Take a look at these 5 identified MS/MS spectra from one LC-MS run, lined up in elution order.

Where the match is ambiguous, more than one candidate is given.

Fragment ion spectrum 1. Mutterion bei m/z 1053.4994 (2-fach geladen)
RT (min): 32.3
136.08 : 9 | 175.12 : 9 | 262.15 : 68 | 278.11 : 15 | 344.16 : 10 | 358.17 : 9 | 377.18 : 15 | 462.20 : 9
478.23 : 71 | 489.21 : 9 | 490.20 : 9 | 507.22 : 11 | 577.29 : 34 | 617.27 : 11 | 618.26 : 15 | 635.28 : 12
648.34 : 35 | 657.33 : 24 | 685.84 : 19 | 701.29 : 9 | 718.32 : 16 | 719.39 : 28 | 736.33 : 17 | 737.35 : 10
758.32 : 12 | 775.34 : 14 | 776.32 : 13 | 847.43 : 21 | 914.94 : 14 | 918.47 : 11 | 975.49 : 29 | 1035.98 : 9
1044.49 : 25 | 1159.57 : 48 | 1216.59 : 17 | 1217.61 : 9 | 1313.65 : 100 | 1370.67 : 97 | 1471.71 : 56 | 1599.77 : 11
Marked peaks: 175.12 is y1 +R, 262.15 is y2 +S, 377.18 is y3 +D, 478.23 is y4 +T, 577.29 is y5 +V, 648.34 is y6 +A, 847.43 is y8 +QA, 918.47 is y9 +A, 975.49 is y10 +G, 1159.57 is y12 +PS, 1216.59 is y13 +G, 1313.65 is y14 +P, 657.33 is y14++, 1370.67 is y15 +G, 685.84 is y15++, 1471.71 is y16 +T, 1599.77 is y17 +Q, 914.94 is y20++ +TGA, 278.11 is b2 +YN, 507.22 is b5 +TGA, 635.28 is b6 +Q, 736.33 is b7 +T, 489.21 is b5-H2O, 490.20 is b5-NH3, 617.27 is b6-H2O, 618.26 is b6-NH3, 718.32 is b7-H2O, 775.34 is b8-H2O, 776.32 is b8-NH3, 344.16 is int NTGA, 358.17 is int TGAQ, 136.08 is imm. Y
Matches: {"YNTGAQTGPGPSGAQAAVTDSR": "firm, 99%"}
Mods: none
Calculated mass: 2104.9774 Da
Neutral mass: 2104.984 Da

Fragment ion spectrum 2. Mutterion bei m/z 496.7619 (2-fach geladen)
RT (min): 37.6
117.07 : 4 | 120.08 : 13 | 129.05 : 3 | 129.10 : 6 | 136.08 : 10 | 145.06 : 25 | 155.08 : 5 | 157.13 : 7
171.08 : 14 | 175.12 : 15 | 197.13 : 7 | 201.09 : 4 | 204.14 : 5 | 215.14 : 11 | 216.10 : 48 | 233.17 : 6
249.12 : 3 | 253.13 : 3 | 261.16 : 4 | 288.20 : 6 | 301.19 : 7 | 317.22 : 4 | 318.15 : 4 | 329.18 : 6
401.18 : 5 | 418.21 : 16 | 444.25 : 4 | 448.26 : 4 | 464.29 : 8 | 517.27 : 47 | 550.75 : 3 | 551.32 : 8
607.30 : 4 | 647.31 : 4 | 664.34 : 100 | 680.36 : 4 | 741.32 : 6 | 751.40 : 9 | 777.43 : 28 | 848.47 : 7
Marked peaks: 175.12 is y1 +R, 418.21 is y3 +NE, 517.27 is y4 +V, 664.34 is y5 +F, 777.43 is y6 +L, 848.47 is y7 +A, 145.06 is b2 +SG, 216.10 is b3 +A, 329.18 is b4 +L, 401.18 is y3-NH3, 647.31 is y5-NH3, 444.25 is y8-H2O++, 117.07 is a2, 301.19 is a4, 233.17 is int LF-CO, 261.16 is int LF, 120.08 is imm. F
Matches: {"SGALFVNER": "firm, 99%"}
Mods: none
Calculated mass: 991.5087 Da
Neutral mass: 991.509 Da

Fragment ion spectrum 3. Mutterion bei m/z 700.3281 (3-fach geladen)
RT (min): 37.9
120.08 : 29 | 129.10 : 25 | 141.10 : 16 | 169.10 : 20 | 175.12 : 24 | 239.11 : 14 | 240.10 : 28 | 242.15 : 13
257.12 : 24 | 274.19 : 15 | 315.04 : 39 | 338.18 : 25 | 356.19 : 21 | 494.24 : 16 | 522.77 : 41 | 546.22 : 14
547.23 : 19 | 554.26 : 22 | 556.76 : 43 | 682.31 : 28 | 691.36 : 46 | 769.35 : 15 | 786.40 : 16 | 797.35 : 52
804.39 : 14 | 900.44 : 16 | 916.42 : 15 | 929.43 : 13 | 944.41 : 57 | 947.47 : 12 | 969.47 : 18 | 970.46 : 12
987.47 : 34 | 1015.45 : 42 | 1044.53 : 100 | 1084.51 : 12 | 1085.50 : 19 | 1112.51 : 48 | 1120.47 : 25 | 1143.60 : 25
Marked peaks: 175.12 is y1 +R, 338.18 is y2 +Y, 769.35 is y6, 916.42 is y7 +F, 987.47 is y8 +A, 1084.51 is y9 +P, 120.08 is b2-NH3++
Matches: {"RVLDTNDNSPAFDQSTYR": "good, 90%"}
Mods: none
Calculated mass: 2097.9716 Da
Neutral mass: 2097.962 Da

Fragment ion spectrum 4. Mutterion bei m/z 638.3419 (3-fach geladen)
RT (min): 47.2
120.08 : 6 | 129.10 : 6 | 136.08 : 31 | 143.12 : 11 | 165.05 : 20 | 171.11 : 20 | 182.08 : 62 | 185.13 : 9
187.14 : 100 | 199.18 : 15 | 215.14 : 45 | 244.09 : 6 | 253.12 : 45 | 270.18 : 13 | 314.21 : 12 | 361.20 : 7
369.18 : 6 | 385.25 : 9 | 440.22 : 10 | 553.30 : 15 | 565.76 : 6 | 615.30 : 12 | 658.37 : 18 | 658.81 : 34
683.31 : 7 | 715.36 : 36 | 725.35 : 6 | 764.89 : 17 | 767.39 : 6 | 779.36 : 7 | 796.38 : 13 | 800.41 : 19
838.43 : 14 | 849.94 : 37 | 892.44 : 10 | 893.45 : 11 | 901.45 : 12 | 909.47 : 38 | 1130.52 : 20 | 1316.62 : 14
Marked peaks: 658.37 is y6, 901.45 is y8 +QD, 1130.52 is y10 +ND, 565.76 is y10++, 615.30 is y11++ +V, 1316.62 is y12 +S, 658.81 is y12++, 715.36 is y13++ +L, 764.89 is y14++ +V, 800.41 is y15++ +A, 849.94 is y16++ +V, 215.14 is b2 +TI, 314.21 is b3 +V, 385.25 is b4 +A, 129.10 is y1-H2O, 187.14 is a2, 143.12 is int VA-CO, 171.11 is int VA, 244.09 is int DQ, 270.18 is int VAV
Matches: {"TIVAVLSVNDQDSGPNRK": "firm, 99%"}
Mods: none
Calculated mass: 1912.0014 Da
Neutral mass: 1912.004 Da

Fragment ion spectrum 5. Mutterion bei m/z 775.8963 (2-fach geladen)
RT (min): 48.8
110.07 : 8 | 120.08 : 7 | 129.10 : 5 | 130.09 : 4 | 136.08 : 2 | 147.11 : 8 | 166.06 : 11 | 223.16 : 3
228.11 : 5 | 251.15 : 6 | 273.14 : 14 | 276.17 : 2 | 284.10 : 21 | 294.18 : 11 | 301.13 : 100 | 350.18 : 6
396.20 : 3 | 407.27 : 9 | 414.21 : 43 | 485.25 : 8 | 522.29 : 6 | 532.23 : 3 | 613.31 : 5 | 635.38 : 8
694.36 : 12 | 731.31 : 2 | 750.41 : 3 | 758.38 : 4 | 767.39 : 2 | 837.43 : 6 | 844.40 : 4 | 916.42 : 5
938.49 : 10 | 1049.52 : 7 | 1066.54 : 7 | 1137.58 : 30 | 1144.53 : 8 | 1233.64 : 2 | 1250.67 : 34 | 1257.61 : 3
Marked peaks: 147.11 is y1 +K, 294.18 is y2 +F, 407.27 is y3 +L, 522.29 is y4 +D, 635.38 is y5 +L, 750.41 is y6 +D, 837.43 is y7 +S, 938.49 is y8 +T, 1066.54 is y9 +Q, 1137.58 is y10 +A, 1250.67 is y11 +L, 694.36 is y12++ +H, 301.13 is b2 +YH, 414.21 is b3 +L, 485.25 is b4 +A, 613.31 is b5 +Q, 916.42 is b8 +TSD, 1144.53 is b10 +LD, 1257.61 is b11 +L, 129.10 is y1-H2O, 130.09 is y1-NH3, 276.17 is y2-H2O, 1049.52 is y9-NH3, 1233.64 is y11-NH3, 396.20 is b3-H2O, 273.14 is a2, 223.16 is int HL-CO, 251.15 is int HL, 110.07 is imm. H, 120.08 is imm. F, 136.08 is imm. Y
Matches: {"YHLAQTSDLDLFK": "firm, 99%"}
Mods: none
Calculated mass: 1549.7777 Da
Neutral mass: 1549.778 Da

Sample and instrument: The origin of the sample is Homo sapiens. Fragmentation | HCD.